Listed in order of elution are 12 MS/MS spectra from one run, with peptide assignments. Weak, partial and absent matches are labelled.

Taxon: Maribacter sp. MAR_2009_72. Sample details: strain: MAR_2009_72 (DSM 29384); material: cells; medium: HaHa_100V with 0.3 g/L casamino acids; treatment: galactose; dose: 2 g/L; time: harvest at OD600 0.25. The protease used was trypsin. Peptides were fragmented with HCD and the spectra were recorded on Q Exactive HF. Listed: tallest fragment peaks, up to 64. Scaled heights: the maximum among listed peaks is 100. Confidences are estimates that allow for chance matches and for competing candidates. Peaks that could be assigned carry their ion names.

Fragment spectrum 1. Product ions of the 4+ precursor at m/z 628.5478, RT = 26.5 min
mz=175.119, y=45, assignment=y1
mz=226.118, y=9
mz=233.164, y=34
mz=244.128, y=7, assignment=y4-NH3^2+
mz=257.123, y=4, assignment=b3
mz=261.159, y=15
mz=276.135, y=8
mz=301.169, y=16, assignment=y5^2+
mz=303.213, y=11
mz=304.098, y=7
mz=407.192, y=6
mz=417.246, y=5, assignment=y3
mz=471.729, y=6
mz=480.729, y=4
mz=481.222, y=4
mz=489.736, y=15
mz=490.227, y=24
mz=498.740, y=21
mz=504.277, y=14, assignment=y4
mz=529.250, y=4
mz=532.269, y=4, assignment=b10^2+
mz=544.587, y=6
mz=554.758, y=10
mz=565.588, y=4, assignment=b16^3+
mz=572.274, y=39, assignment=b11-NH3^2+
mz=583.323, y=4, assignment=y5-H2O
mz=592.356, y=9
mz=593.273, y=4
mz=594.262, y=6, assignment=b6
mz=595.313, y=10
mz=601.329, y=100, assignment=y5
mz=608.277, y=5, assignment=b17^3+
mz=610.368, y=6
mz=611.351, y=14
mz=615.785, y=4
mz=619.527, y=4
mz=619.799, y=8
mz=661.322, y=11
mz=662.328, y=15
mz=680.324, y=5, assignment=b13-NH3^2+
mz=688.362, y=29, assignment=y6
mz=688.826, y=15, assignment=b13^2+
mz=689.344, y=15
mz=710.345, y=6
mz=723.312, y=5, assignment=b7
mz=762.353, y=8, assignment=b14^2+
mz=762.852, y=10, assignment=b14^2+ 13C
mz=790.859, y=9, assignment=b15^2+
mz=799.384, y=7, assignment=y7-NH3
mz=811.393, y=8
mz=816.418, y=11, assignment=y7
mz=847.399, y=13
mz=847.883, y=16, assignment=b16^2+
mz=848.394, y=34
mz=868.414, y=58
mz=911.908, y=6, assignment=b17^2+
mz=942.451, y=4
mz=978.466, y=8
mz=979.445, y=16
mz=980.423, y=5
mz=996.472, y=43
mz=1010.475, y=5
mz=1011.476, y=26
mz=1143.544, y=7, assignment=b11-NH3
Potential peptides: {"GAQEAHEAIRPTDM[+15.9949]GNQSPSLER as its M+1 isotope": 0.99}
Explained intensity: 43%
Order not fixed by the main ion series: G1-Q3, E4-H6, A8-R10, P11-D13, L21-E22

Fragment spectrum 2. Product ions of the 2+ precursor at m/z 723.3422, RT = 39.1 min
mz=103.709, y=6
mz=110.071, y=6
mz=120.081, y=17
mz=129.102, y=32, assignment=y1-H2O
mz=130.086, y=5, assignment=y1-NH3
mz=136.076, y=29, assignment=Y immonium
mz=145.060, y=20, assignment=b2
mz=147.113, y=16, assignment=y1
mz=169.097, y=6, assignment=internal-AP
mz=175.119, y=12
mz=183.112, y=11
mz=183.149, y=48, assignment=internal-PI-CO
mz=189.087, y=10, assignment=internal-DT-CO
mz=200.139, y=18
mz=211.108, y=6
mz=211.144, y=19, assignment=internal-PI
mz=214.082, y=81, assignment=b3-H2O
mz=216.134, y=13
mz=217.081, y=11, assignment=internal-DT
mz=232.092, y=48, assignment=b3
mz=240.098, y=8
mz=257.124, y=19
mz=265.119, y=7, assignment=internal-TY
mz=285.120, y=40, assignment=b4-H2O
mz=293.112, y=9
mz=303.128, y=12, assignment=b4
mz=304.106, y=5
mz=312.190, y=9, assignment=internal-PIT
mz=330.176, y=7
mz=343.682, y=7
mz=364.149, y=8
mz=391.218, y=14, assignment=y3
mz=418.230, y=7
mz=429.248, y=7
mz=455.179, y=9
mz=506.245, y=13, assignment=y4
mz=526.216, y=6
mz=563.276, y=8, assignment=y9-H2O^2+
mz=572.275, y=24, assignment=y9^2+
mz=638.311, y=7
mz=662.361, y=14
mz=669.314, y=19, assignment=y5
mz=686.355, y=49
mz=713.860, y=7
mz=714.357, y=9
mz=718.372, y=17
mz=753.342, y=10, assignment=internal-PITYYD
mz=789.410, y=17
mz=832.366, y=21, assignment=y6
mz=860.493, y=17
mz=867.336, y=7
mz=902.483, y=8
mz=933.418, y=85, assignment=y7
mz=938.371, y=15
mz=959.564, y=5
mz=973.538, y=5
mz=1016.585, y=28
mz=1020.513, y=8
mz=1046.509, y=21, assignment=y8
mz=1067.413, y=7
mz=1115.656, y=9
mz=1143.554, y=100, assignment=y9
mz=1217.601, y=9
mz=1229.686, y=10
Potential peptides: {"SGSAPITYYDTE[+14.0157]K": 0.85}
Explained intensity: 62%
Order not fixed by the main ion series: S1-G2, T11-E12

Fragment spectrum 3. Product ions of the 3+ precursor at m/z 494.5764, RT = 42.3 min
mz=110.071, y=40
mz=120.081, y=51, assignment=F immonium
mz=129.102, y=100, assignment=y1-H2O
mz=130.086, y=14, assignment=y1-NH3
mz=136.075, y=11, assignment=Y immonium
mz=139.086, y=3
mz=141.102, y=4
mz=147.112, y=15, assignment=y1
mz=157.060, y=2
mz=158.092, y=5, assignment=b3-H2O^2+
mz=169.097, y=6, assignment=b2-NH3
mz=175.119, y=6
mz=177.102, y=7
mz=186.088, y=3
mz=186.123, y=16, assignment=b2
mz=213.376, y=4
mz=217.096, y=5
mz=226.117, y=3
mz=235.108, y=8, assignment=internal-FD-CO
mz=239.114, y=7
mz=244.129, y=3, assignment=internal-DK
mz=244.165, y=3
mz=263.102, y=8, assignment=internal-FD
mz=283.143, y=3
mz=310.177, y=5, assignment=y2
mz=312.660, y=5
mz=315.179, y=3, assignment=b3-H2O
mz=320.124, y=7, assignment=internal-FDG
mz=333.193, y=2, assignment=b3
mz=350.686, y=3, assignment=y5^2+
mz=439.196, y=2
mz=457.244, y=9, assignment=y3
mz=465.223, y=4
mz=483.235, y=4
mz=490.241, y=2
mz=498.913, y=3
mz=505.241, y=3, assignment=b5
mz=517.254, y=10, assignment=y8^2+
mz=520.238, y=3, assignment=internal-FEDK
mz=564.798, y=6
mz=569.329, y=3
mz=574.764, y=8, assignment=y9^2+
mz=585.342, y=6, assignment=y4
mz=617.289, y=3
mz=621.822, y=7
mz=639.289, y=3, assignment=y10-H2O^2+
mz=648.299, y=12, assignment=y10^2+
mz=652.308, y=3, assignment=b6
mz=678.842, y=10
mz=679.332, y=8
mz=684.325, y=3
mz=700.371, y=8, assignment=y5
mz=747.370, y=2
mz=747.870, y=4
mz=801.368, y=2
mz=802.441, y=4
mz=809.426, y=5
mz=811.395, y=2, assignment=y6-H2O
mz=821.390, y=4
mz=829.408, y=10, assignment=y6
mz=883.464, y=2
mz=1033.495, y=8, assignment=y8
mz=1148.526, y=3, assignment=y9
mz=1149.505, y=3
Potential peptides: {"GKFDGFEDKFYK as its M+1 isotope": 0.99}
Explained intensity: 66%
Order not fixed by the main ion series: G1-K2

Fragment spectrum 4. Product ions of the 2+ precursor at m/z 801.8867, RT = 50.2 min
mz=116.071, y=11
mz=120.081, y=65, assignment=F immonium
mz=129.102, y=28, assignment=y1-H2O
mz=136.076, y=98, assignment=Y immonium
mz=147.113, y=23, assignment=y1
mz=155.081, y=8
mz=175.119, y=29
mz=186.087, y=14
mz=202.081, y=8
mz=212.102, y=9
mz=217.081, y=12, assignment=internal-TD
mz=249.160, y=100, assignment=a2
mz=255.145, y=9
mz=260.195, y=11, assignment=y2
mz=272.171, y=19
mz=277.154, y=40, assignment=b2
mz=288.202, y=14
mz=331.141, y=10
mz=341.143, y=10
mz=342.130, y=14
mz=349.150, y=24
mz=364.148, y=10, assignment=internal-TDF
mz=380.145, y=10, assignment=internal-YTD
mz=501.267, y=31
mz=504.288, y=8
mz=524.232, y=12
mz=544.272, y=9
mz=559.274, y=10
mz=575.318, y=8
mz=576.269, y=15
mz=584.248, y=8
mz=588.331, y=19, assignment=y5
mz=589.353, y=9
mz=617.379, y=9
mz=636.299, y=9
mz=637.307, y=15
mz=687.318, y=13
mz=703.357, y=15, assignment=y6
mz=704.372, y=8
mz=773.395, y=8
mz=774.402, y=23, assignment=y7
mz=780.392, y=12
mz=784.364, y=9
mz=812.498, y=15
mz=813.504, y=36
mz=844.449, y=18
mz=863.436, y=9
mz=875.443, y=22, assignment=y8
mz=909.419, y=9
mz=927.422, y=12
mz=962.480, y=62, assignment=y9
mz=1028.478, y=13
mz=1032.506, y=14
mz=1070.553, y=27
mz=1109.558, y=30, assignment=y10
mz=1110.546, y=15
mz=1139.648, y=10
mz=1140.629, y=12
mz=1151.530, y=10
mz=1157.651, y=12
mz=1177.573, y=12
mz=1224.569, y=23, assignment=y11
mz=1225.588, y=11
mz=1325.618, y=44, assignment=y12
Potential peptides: {"LYTDFSTADAQEIK as its M+1 isotope": 0.99}
Explained intensity: 51%
Order not fixed by the main ion series: L1-Y2, A10-E12

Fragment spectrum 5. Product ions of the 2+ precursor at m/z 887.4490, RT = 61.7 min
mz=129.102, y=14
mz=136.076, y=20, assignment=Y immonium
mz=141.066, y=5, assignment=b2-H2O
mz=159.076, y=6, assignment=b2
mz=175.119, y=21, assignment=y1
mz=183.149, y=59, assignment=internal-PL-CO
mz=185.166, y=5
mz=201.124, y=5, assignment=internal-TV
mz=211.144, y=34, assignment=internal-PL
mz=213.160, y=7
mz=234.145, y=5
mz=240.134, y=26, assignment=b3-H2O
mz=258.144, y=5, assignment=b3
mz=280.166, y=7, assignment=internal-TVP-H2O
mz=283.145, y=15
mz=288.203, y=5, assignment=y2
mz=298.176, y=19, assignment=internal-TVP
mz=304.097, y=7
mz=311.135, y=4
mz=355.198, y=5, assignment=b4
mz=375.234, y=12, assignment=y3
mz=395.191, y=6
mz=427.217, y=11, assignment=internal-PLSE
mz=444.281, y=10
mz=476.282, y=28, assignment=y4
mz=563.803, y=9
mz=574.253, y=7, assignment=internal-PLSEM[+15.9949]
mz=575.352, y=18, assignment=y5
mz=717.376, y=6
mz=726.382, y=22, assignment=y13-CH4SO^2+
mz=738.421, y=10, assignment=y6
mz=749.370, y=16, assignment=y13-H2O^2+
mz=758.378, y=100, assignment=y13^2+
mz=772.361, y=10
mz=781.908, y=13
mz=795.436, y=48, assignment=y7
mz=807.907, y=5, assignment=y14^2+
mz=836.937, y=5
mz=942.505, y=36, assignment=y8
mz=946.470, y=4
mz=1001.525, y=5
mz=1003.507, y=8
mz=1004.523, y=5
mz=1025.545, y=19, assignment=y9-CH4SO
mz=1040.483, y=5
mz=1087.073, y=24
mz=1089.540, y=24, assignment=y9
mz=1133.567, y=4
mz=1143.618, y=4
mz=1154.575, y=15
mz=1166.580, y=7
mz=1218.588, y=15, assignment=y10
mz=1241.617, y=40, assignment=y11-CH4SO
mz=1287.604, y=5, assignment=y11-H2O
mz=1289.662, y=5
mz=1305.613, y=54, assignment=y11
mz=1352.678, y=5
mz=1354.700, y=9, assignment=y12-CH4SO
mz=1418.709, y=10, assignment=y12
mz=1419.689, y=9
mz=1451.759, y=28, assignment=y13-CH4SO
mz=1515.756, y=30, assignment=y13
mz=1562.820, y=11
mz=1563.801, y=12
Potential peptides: {"GTVPLSEM[+15.9949]FGYVTSLR as its M+1 isotope": 0.99}
Explained intensity: 76%
Order not fixed by the main ion series: G1-T2

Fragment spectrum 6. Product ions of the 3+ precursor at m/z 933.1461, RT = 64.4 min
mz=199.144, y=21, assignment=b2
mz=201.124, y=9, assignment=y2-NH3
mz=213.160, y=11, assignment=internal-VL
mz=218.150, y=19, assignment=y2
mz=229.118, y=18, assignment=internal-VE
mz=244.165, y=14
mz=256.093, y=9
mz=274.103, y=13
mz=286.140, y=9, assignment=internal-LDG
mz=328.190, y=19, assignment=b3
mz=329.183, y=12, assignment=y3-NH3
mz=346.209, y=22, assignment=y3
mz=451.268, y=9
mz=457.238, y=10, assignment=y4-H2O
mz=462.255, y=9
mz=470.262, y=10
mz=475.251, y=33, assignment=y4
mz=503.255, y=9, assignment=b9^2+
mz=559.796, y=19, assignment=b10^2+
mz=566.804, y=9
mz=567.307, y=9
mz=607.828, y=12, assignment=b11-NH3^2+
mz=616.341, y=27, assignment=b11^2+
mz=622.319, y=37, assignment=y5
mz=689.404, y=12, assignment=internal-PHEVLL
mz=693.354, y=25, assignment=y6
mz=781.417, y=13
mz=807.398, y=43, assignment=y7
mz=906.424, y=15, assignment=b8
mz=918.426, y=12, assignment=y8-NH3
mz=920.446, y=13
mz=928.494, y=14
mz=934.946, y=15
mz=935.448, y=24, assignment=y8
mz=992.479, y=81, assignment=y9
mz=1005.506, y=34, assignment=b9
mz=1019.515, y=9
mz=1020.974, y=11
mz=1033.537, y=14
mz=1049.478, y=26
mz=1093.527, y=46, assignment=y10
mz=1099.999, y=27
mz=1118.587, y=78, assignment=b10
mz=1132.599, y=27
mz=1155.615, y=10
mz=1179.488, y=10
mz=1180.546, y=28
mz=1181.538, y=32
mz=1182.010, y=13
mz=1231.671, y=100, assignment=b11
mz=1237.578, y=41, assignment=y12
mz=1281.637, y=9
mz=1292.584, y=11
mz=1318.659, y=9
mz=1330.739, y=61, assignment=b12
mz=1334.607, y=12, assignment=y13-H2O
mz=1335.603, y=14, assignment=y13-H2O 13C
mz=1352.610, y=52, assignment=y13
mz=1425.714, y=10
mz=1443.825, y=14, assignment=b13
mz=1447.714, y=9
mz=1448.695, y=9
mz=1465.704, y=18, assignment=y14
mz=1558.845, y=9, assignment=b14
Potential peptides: {"VVENTPHEVLLVLDGSTGQNAFEQAK as its M+2 isotope": 0.99}
Explained intensity: 71%
Order not fixed by the main ion series: N4-E8, G15-S16, A25-K26

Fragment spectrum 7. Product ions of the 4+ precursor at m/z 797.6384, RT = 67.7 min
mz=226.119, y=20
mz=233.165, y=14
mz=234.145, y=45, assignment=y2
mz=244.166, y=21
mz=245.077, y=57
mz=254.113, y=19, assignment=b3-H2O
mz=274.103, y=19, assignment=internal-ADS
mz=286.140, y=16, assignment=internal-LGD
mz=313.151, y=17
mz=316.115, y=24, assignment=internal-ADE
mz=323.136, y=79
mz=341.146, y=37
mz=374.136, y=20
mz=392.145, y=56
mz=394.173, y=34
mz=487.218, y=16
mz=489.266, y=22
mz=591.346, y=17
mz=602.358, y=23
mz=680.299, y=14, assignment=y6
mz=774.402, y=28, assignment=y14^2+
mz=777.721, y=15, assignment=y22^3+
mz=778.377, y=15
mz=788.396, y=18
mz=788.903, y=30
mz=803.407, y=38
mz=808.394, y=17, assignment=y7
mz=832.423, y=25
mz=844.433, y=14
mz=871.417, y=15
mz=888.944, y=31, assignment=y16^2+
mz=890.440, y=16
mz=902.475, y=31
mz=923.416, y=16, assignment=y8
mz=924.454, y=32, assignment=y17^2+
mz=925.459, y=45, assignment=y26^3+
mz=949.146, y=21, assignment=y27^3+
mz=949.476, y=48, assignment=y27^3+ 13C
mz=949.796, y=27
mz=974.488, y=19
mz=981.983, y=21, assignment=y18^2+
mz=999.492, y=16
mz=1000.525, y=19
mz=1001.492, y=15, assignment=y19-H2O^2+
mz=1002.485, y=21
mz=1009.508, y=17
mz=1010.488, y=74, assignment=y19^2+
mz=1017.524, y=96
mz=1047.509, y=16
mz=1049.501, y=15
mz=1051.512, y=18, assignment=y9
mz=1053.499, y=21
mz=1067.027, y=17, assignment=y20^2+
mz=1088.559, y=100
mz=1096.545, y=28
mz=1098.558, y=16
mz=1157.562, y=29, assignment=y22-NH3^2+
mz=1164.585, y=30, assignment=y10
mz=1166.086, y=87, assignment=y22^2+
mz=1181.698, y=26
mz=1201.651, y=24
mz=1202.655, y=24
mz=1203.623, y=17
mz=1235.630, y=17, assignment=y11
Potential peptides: {"Q[+0.9840]AAAADEAKPTLGDANDALQALKDKMEADSK": 0.45, "QAAAADEAKPTLGDANDALQALKDKMEADSK as its M+1 isotope": 0.45}

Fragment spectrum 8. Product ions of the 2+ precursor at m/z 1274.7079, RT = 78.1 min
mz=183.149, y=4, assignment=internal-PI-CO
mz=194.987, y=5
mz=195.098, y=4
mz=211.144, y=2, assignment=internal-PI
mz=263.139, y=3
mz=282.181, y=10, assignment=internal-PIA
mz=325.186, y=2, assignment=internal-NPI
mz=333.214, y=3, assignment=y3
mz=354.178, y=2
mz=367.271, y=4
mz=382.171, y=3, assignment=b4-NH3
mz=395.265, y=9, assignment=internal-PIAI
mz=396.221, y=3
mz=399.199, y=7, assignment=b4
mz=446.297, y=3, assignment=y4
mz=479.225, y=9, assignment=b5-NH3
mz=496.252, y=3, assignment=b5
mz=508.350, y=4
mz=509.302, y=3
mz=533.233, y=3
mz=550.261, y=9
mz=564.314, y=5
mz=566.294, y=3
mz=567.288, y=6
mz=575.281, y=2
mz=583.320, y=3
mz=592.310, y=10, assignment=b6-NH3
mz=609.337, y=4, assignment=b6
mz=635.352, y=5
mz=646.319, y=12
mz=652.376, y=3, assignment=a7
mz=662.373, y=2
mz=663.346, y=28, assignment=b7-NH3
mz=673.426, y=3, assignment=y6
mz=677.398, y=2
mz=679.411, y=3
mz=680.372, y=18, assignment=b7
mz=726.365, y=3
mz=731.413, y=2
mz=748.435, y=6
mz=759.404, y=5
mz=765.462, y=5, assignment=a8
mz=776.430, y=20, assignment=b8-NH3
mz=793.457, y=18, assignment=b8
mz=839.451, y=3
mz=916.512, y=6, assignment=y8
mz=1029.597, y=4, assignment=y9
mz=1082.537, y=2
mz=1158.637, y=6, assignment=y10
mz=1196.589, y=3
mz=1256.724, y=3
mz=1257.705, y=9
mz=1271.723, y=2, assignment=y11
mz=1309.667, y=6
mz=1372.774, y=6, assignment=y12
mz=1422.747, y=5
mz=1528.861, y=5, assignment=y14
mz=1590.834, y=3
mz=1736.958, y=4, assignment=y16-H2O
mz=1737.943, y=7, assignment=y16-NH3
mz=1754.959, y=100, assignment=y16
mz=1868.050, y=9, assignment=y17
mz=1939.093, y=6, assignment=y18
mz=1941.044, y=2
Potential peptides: {"IGNNPIAIPEGVTIEINENIISVK as its M+1 isotope": 0.99}
Explained intensity: 70%
Order not fixed by the main ion series: I1-N4, P9-E10, G11-V12, N17-E18, N19-I20, S22-K24

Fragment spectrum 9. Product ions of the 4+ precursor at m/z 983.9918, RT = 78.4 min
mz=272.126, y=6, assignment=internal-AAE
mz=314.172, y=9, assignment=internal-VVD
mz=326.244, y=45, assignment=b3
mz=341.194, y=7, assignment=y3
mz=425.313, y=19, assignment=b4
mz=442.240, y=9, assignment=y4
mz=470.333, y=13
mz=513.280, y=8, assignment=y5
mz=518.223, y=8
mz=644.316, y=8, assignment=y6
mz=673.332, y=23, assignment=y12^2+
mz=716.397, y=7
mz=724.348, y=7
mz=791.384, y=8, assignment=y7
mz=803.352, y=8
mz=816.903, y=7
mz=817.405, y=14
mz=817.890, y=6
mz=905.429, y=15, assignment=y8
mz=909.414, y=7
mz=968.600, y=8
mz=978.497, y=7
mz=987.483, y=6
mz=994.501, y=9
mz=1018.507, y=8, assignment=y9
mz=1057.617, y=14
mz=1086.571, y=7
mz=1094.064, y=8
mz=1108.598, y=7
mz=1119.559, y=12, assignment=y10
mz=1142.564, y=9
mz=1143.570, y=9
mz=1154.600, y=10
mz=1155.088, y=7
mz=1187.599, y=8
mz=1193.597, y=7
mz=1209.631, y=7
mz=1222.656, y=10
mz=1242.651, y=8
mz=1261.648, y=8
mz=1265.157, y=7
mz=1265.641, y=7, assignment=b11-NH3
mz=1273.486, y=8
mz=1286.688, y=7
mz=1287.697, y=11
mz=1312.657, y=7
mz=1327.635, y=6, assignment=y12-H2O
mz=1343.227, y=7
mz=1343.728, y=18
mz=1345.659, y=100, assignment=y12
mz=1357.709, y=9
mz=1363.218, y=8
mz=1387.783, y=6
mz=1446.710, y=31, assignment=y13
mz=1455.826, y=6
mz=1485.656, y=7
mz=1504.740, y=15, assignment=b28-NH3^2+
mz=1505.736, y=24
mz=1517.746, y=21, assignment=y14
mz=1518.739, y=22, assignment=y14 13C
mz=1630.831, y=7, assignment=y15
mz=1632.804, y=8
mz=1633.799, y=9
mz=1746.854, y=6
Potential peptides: {"VIIVVDDENRENEGDFLAAAELATPETINFMATHGK as its M+3 isotope": 0.80, "VIIVVDDEN[+0.9840]RENEGDFLAAAELATPETINFMATHGK as its M+2 isotope": 0.05}

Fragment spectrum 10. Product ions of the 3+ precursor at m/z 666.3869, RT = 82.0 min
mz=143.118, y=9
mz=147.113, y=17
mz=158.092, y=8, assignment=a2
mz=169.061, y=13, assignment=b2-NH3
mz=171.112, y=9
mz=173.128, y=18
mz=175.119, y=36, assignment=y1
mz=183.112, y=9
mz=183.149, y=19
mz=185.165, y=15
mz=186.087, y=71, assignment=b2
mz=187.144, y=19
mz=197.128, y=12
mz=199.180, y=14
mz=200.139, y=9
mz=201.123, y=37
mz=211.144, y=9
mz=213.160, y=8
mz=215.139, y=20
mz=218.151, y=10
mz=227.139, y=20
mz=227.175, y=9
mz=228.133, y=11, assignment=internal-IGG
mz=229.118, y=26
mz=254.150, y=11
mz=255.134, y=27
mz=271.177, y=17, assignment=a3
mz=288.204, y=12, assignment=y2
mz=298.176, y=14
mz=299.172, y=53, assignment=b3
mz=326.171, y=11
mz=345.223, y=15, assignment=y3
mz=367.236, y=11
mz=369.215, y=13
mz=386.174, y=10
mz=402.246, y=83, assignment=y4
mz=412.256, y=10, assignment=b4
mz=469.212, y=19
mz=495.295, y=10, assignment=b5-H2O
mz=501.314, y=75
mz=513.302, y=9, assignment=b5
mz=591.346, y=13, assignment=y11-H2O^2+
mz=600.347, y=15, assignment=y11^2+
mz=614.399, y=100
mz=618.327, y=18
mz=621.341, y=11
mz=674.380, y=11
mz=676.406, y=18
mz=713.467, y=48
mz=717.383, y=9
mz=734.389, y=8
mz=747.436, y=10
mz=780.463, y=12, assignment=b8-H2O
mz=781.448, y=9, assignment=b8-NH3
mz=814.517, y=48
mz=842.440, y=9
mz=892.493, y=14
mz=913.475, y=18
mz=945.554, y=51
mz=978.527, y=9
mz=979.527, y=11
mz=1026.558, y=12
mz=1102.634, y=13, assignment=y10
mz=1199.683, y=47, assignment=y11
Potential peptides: {"ANLLTLTAPE[+14.0157]MTVLIGGLR": 0.75}

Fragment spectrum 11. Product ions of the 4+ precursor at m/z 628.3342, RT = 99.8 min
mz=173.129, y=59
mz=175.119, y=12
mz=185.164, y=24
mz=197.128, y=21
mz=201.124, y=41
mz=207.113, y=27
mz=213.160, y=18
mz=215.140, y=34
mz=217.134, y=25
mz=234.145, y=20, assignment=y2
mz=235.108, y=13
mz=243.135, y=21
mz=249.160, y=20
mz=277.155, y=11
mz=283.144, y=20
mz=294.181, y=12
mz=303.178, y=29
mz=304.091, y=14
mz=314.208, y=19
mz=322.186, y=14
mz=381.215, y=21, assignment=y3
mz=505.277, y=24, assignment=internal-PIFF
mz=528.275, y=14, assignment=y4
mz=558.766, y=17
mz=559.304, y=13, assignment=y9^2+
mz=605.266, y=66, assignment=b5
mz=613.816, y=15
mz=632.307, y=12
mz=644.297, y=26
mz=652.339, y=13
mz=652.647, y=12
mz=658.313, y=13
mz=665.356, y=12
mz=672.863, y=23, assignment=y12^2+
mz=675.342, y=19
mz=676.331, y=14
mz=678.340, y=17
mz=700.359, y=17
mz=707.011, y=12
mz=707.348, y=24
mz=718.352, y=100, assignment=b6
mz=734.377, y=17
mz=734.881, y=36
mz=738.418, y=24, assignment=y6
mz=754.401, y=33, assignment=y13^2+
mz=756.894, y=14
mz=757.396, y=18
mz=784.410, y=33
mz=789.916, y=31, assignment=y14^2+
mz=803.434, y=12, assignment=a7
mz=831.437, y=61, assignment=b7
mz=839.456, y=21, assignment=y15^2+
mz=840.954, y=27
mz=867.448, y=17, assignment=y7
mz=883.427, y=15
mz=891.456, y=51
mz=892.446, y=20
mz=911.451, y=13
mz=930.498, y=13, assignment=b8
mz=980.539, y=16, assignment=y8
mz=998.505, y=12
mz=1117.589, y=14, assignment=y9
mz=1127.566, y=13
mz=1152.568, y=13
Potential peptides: {"GRFEDIIVAYGGLHLEPIFFSK as its M+2 isotope": 0.90}
Explained intensity: 36%
Order not fixed by the main ion series: G1-D5, G11-L13, P17-I18, S21-K22

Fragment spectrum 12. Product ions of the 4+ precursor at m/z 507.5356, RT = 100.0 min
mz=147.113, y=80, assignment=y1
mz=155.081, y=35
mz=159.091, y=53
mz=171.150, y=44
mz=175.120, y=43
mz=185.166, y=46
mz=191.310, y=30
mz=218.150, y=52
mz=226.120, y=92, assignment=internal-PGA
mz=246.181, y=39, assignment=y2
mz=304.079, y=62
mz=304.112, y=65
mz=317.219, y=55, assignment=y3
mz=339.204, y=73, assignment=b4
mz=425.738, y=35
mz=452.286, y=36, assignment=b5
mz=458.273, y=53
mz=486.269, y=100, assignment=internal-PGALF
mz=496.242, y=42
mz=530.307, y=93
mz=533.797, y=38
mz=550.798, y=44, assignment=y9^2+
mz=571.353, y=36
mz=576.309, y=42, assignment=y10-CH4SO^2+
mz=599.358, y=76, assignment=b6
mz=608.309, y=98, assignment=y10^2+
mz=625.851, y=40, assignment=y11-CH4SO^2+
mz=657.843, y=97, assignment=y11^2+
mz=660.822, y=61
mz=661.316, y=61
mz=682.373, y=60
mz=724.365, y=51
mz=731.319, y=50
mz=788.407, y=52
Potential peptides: {"LPGALFIVDTM[+15.9949]REHIAVK as its M+1 isotope": 0.99}
Explained intensity: 45%
Order not fixed by the main ion series: L1-A4, T10-I15